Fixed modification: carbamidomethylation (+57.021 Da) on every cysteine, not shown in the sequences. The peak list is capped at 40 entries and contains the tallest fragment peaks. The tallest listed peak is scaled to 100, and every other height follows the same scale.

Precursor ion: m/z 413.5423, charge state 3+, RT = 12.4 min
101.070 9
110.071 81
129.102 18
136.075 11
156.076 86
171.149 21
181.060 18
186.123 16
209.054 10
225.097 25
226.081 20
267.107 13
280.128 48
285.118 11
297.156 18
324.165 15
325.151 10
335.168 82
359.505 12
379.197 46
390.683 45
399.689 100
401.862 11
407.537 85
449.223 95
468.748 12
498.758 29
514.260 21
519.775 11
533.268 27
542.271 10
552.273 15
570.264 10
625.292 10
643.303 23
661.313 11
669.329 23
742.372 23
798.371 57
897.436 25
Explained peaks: 156.076 (y1), 285.118 (y2), 570.264 (y4), 669.329 (y5), 335.168 (y5++), 798.371 (y6), 399.689 (y6++), 897.436 (y7), 449.223 (y7++), 498.758 (y8++), 542.271 (b9++), 267.107 (y2-H2O), 390.683 (y6-H2O++), 225.097 (b2-H2O), 226.081 (b2-NH3), 324.165 (b3-H2O), 325.151 (b3-NH3), 552.273 (b5-H2O), 468.748 (b8-H2O++), 533.268 (b9-H2O++), 101.070 (a1), 407.537 (precursor-H2O+++), 514.260 (internal EVRE), 110.071 (immonium H)
Likeliest peptide: QNVVEVREEH 99%
Error: -0.0 ppm
Share of listed intensity explained: 75%
Bonds covered: 7 of 9
From protein: Semenogelin-1 (SEMG1, P04279)
Residues: 221-230
Order not shown by the fragments: Q1-N2, R7-E8

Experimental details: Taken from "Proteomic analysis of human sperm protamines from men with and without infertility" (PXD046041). Sample from Homo sapiens. The sample: material: sperm; extract: acid-extracted protamines, gel bands of protamine 1 and 2. The protease here was chymotrypsin. Analysis was carried out on Orbitrap Fusion Lumos.